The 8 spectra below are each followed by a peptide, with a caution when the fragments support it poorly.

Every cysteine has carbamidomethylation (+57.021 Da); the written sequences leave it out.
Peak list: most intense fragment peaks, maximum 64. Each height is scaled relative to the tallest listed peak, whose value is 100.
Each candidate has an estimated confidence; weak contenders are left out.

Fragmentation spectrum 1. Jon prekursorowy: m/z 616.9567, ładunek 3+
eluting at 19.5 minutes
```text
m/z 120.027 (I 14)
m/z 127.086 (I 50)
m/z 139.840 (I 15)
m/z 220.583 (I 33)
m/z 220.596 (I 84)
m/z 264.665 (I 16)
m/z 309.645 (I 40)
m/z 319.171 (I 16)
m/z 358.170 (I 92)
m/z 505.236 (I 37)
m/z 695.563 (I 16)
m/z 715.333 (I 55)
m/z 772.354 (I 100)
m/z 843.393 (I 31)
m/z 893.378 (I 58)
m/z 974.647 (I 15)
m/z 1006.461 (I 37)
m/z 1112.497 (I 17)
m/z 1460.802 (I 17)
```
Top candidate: GPP[Oxidation]GPM[Oxidation]GPP[Oxidation]GLAGPP[Oxidation]GESGR - 10%; or GPP[Oxidation]GP[Oxidation]MGPP[Oxidation]GLAGPP[Oxidation]GESGR - 5%; or GPP[Oxidation]GPMGP[Oxidation]P[Oxidation]GLAGPP[Oxidation]GESGR - 5%; or GP[Oxidation]P[Oxidation]GPMGPP[Oxidation]GLAGPP[Oxidation]GESGR - 5%
Localization is not certain.
What each peak is for the first candidate: y8 772.35, y7++ 358.17, b10 893.38, y7 715.33, a2 127.09, y6++ 309.65, y5 505.24, b11 1006.46, y9 843.39, y3 319.17

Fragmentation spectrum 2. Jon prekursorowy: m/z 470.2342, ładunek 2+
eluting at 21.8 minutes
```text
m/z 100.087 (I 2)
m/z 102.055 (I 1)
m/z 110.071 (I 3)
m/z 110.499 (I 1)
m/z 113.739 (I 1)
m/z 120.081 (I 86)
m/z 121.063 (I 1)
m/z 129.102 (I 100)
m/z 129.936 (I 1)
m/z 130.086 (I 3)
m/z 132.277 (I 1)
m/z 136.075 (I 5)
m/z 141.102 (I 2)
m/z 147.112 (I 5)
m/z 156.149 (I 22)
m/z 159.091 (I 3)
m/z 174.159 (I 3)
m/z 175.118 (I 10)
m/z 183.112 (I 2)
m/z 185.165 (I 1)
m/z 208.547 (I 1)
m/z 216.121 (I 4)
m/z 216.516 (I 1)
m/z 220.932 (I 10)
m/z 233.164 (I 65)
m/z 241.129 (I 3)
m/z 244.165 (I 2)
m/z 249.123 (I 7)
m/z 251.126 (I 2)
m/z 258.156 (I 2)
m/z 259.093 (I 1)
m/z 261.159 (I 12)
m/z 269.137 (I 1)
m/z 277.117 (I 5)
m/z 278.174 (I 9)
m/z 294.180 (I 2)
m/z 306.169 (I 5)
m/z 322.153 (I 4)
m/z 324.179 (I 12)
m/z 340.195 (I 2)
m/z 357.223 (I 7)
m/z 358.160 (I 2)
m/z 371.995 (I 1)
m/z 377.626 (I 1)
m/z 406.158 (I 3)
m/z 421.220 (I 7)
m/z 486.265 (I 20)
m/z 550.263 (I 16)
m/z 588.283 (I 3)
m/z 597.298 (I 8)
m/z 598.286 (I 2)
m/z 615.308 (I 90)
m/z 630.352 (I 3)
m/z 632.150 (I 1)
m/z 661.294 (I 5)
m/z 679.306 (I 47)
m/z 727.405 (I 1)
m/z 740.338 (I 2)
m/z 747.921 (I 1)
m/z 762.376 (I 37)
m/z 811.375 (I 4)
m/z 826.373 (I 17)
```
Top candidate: LFEQ[Deamidated]VM[Oxidation]R - 99%
Monoisotopic mass: 938.4532 Da | Error: +0.7 ppm | Intensity explained: 63% | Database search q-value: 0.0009
What each peak is: y5-CH4SO 615.31, F immonium 120.08, a2 233.16, y5 679.31, y6-CH4SO 762.38, y4-CH4SO 486.27, y6 826.37, y4 550.26, b2 261.16, y1 175.12, y3-CH4SO 357.22, y3 421.22, y5-H2O 661.29, y2 322.15, internal FEQ[Deamidated] 406.16, y2-CH4SO 258.16, internal EQ[Deamidated]V 358.16, E immonium 102.06

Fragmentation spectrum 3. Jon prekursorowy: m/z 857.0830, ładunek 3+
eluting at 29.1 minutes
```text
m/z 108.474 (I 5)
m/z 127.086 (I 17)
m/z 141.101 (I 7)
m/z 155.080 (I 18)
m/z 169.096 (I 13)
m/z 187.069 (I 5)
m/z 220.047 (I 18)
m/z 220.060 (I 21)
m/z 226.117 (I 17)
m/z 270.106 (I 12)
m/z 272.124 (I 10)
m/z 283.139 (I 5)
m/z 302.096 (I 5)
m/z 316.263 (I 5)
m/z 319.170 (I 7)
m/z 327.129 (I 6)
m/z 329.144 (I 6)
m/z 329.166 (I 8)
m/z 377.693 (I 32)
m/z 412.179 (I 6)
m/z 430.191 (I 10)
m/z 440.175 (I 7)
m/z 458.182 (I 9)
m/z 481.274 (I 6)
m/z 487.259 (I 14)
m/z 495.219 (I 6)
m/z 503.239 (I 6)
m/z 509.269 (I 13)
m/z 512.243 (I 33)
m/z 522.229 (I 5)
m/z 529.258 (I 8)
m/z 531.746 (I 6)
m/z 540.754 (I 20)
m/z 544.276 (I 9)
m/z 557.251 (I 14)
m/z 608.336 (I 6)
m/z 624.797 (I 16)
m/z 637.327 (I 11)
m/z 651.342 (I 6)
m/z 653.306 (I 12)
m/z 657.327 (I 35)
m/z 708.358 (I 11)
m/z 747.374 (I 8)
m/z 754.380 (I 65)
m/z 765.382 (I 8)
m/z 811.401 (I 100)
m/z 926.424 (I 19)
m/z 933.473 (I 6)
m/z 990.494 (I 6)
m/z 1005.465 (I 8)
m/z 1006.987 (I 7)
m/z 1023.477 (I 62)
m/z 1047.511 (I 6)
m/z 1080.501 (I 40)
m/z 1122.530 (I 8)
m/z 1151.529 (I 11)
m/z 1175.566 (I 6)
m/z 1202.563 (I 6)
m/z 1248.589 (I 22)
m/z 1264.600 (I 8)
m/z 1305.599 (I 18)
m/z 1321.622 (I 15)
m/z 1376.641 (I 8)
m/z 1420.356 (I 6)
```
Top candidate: not identified

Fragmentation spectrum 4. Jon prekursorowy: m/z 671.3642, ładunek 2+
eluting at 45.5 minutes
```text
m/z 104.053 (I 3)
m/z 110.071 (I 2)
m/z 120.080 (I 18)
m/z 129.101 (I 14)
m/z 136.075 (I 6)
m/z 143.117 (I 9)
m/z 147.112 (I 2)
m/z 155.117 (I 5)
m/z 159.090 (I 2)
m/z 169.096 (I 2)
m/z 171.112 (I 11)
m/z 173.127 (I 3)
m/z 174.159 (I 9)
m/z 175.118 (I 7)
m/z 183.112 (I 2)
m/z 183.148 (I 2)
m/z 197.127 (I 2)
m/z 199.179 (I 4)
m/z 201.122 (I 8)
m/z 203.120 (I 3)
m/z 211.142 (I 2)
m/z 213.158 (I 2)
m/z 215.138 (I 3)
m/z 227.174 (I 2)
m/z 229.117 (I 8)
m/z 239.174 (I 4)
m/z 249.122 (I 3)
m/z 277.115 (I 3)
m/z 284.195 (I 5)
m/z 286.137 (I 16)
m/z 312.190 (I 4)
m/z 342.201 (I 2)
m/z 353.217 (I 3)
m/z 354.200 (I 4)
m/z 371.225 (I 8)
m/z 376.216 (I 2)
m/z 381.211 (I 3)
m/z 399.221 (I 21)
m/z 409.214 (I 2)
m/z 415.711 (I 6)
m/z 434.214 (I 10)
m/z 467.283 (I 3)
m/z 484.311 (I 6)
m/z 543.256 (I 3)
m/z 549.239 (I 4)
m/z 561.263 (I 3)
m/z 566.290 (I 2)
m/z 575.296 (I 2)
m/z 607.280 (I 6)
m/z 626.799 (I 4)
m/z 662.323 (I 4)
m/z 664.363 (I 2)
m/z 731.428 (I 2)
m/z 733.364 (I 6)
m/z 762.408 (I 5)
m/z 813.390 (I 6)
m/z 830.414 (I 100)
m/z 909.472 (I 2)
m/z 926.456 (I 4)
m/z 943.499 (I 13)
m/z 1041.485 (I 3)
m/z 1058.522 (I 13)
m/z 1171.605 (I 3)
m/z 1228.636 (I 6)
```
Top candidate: IGLDLPALN[Deamidated]MQR - 95%
Monoisotopic mass: 1340.7122 Da | Error: +1.2 ppm | Intensity explained: 65%
What each peak is: y7 830.41, b4 399.22, internal GLD 286.14, y8 943.50, y9 1058.52, b2 171.11, y3 434.21, a2 143.12, internal LD 229.12, a4 371.23, internal LD-CO 201.12, y1 175.12, y11 1228.64, y7-NH3 813.39, y7++ 415.71, y6 733.36, b3 284.20, y5 662.32, y4 549.24, y10 1171.61, M immonium 104.05, b4-H2O 381.21, internal LDL 342.20, internal LP-CO 183.15, internal LP 211.14, internal PA 169.10

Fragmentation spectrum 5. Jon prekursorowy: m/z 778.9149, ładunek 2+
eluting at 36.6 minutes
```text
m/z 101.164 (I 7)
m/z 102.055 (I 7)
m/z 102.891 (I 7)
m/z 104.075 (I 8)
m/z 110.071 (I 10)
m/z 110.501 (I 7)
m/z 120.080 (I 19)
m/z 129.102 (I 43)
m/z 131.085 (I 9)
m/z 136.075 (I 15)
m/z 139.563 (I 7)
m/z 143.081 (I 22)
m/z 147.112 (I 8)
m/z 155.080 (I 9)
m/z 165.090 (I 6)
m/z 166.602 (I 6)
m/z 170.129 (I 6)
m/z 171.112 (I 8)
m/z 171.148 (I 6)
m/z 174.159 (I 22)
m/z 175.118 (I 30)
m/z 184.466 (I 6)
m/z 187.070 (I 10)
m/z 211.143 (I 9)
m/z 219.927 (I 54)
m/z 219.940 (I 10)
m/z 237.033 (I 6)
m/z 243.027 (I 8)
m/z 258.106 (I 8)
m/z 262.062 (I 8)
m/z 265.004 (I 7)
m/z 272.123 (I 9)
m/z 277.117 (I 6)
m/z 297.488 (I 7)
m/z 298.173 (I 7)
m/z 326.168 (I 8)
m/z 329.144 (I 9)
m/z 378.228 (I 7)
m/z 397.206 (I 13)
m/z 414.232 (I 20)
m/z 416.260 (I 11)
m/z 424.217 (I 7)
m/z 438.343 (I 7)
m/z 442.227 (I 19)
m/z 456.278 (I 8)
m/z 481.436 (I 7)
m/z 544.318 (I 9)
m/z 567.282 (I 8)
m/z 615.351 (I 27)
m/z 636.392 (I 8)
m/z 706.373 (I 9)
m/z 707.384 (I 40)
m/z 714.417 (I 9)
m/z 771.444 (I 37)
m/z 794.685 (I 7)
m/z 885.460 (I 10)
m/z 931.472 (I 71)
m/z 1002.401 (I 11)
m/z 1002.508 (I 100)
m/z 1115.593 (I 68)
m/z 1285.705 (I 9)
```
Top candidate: AAQ[Deamidated]GLLACGVAQGALR - 95%
Monoisotopic mass: 1555.8141 Da | Error: +0.8 ppm | Intensity explained: 50% | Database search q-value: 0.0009
What each peak is: y10 1002.51, y9 931.47, y11 1115.59, y8 771.44, y1 175.12, y6 615.35, b2 143.08, a5 414.23, b5 442.23, y4 416.26, internal Q[Deamidated]G 187.07, b3 272.12, y13 1285.71, y5 544.32, y7 714.42, b4 329.14, internal AQ[Deamidated]G 258.11, internal GL 171.11, b5-H2O 424.22

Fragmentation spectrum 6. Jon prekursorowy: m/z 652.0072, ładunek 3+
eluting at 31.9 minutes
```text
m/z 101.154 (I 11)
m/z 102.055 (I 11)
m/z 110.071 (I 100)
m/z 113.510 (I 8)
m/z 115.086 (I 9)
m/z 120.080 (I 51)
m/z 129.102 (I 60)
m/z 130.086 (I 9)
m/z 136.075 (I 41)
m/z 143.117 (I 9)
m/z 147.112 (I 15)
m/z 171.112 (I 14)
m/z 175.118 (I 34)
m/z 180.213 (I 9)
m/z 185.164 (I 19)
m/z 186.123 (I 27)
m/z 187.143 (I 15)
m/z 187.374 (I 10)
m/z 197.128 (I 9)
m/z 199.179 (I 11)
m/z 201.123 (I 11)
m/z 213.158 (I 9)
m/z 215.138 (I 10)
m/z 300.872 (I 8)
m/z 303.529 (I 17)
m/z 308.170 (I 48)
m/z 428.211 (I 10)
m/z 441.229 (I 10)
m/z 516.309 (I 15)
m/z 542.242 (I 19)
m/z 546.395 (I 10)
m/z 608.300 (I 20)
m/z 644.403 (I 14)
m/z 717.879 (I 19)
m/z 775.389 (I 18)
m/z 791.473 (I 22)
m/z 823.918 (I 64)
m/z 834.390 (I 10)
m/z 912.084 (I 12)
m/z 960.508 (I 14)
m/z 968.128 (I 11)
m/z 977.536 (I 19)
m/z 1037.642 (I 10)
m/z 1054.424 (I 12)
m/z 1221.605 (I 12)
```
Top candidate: LGHPDTLN[Deamidated]QGEFKELVR - 50%; or LGHPDTLNQ[Deamidated]GEFKELVR - 45%
Localization is not certain.
What each peak is for the first candidate: H immonium 110.07, y14++ 823.92, F immonium 120.08, b3 308.17, y1 175.12, y6 791.47, y12++ 717.88, internal PDTLN[Deamidated] 542.24, y8 977.54, internal LV-CO 185.16, y13++ 775.39, y4 516.31, internal TL-CO 187.14, y5 644.40, y8-NH3 960.51, b2 171.11, E immonium 102.06, internal TL 215.14, internal LV 213.16, internal TL-H2O 197.13, a2 143.12

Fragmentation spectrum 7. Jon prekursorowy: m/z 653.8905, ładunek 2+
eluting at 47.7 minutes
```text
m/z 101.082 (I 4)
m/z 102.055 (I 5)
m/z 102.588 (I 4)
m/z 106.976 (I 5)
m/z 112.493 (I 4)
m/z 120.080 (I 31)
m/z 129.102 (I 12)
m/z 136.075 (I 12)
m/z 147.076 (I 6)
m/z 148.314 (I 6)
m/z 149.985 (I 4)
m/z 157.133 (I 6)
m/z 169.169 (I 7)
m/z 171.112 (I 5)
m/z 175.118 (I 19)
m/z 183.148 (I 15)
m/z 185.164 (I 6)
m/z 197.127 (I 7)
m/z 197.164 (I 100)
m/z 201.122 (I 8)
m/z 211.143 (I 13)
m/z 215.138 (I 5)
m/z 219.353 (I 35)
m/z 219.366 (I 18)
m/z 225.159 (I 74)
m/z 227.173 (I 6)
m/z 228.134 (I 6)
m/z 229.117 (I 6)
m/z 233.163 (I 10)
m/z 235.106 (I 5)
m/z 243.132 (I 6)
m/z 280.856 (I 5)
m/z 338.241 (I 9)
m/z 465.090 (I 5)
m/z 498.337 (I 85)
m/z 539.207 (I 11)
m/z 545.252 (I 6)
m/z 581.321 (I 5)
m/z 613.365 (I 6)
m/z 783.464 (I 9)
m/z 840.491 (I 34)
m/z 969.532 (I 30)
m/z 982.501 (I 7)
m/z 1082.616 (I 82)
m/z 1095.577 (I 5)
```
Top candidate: [Delta:H(2)C(2)]-VVLEGGIDPILR - 80%
What each peak is: a2 197.16, y4 498.34, y10 1082.62, b2 225.16, y8 840.49, y9 969.53, y1 175.12, internal PI-CO 183.15, internal PI 211.14, y7 783.46, b3 338.24, internal ID-CO 201.12, internal LE 243.13, y5 613.37, internal ID 229.12, internal IL 227.17, internal GGI 228.13, internal LE-CO 215.14, b6 581.32, internal GI 171.11, E immonium 102.06

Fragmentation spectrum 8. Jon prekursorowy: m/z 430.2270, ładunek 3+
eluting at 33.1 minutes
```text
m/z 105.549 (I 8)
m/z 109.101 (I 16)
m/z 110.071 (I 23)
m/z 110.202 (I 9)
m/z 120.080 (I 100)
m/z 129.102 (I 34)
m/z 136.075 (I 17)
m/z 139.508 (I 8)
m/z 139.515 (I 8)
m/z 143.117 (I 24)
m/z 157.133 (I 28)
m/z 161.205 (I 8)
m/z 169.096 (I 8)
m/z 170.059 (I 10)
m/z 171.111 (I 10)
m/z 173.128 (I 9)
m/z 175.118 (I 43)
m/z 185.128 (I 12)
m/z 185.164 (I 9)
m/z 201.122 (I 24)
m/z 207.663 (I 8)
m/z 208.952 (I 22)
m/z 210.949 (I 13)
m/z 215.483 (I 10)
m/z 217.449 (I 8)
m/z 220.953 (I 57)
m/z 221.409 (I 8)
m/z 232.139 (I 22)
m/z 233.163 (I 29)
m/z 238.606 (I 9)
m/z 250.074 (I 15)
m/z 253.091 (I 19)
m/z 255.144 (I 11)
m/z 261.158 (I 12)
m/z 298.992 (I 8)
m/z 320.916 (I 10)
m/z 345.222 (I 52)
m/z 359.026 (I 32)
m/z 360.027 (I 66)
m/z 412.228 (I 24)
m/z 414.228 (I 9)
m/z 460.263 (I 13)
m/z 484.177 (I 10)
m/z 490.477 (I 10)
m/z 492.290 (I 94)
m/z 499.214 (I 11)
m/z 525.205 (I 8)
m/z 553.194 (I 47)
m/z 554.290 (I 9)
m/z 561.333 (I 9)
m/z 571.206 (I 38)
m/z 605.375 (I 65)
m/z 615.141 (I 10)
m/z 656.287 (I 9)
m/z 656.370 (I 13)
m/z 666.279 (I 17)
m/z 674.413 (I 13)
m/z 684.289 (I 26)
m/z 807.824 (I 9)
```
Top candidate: HN[Deamidated]SSGSILFLGR - 98%
Monoisotopic mass: 1287.6571 Da | Error: +1.6 ppm | Intensity explained: 53% | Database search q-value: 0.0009
What each peak is: F immonium 120.08, y4 492.29, y5 605.38, y3 345.22, b6-H2O 553.19, y1 175.12, b6 571.21, internal LF-CO 233.16, b7 684.29, internal SI 201.12, internal LG-CO 143.12, H immonium 110.07, y2 232.14, b2 253.09, b7-H2O 666.28, internal LF 261.16, internal LG 171.11, b5 484.18, internal SI-CO 173.13

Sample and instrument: This one is from Homo sapiens. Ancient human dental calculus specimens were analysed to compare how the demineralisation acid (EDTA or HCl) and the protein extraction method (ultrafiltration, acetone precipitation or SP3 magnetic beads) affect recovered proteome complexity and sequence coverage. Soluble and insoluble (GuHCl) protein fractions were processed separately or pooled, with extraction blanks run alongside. Proteins were digested with trypsin.